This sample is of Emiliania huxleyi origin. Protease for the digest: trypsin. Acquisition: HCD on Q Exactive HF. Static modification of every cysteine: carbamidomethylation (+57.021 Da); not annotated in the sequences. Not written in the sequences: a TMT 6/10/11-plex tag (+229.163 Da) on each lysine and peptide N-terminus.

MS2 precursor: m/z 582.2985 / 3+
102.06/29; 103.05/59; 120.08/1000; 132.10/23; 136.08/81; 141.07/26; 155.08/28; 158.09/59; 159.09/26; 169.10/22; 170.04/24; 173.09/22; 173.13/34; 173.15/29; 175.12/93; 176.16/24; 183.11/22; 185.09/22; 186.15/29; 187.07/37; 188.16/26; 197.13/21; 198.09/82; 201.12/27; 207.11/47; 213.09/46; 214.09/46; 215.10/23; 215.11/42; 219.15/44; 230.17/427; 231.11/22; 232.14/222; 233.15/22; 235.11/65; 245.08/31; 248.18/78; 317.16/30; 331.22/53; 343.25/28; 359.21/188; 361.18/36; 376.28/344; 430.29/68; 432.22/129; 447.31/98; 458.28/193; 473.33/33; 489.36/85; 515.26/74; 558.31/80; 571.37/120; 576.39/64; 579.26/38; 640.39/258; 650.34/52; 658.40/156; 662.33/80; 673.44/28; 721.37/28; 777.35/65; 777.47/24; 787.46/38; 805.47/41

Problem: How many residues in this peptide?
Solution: Peptide length = 13 residues.

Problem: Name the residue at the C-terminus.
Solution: Arginine, R.

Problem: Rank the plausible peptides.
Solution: EVLSFVDFM[Oxidation]AEGR
Match probability: 99%

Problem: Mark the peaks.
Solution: imm. F (120.08); whole tag (230.17); b4-H2O (640.39); y2 (232.14); b2 (458.28); b1 (359.21); b4 (658.40); y4 (432.22); b3 (571.37); y1 (175.12); y6-CH4SO (662.33); y5-CH4SO (515.26); a2 (430.29); int. SF (235.11); y7-CH4SO (777.35); y1-NH3 (158.09); a1 (331.22); int. SF-CO (207.11); y2-NH3 (215.11); b5 (805.47); y5 (579.26); b5-H2O (787.46); int. EG (187.07); y3 (361.18); int. LS-CO (173.13); imm. E (102.06); int. LS (201.12); a5 (777.47); int. VD (215.10); int. LS-H2O (183.11)

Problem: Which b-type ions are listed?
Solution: b1, b2, b3, b4 and b5.

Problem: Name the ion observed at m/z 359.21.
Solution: The ion b1 gives the peak at m/z 359.21; it corresponds to the first residue (E), charge 1+.

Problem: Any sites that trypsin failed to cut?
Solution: None were missed.

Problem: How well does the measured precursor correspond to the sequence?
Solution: Theoretical m/z = 582.2974, thus error = +1.8 ppm.